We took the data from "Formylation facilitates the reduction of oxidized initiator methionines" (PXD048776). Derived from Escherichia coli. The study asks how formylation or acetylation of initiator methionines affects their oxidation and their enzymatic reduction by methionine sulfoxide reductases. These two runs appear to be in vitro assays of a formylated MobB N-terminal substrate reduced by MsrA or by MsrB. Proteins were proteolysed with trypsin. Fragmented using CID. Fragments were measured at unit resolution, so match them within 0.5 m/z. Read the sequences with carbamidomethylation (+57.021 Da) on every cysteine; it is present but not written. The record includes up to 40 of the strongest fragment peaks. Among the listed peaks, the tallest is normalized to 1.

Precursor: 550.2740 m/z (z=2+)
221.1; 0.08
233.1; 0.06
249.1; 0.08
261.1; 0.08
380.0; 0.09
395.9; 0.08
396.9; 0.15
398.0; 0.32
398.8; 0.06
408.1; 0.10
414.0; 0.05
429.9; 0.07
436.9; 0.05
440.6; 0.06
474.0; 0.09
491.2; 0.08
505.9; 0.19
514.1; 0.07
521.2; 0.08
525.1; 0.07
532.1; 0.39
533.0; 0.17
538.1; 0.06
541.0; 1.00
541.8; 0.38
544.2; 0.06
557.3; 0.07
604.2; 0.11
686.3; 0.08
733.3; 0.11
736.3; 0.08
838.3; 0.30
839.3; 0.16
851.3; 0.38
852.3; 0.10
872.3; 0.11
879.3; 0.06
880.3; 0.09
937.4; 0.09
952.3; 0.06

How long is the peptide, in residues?
Residues: 10.

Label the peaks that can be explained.
precursor-H2O²⁺ (541.0) | y_8 (851.3) | y_6-H2O (604.2) | y_4 (408.1) | y_8+i (852.3) | y_7 (736.3) | y_5 (521.2) | a_2 (221.1) | b_2 (249.1) | y_5²⁺ (261.1) | b_8-NH3 (879.3) | y_9 (952.3)

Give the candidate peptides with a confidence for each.
#1 FTDNTLGFGK, 95%

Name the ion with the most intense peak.
For m/z 541.0, the assignment is precursor-H2O²⁺: the whole peptide after loss of water.

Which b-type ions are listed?
b2.

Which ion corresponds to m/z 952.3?
The peak at m/z 952.3 comes from y_9, that is, the last 9 residues (TDNTLGFGK), charge 1+.

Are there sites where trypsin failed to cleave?
The peptide contains none.